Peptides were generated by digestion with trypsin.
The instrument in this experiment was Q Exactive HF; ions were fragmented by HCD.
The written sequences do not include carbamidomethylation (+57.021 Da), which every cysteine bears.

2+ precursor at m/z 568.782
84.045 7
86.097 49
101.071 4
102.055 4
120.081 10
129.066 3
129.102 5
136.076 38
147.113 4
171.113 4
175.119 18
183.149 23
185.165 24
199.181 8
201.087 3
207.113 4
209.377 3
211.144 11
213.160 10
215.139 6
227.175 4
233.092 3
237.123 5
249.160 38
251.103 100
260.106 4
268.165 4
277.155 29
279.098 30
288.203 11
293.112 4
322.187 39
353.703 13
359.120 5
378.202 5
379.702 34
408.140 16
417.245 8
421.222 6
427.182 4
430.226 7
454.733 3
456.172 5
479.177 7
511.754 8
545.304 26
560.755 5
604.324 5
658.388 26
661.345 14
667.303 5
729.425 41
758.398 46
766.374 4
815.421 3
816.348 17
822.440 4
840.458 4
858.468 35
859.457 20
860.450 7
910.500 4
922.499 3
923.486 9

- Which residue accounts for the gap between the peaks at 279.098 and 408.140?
  That is a gap of 129.042, so it matches glutamate (E) (residue mass 129.043).

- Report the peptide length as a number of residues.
  The peptide has 9 residues.

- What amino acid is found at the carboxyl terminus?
  The residue is arginine (R).

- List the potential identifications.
  * DYEAIQELR [0.99]

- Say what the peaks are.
  175.119 y_1; 288.203 y_2; 417.245 y_3; 545.304 y_4; 658.388 y_5; 729.425 y_6; 858.468 y_7; 279.098 b_2; 408.140 b_3; 479.177 b_4; 840.458 y_7-H2O; 421.222 y_7-NH3++; 251.103 a_2; 201.087 int EA; 293.112 int YE; 84.045 imm. E-H2O; 86.097 imm. L/I; 101.071 imm. Q; 102.055 imm. E; 136.076 imm. Y

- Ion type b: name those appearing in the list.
  b2, b3 and b4.